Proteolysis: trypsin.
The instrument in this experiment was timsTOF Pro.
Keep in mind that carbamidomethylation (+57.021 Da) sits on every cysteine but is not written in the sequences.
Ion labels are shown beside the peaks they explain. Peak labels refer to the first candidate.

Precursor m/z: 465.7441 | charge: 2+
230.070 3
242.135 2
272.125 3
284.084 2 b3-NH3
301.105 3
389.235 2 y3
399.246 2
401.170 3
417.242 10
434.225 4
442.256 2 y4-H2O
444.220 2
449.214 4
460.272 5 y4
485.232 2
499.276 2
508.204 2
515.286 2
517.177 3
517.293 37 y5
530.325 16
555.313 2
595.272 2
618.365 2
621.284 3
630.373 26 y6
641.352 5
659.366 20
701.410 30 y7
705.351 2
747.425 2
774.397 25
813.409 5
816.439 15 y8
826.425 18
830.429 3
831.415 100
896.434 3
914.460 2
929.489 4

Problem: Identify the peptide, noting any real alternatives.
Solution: NDALGALEK (prob. 0.99)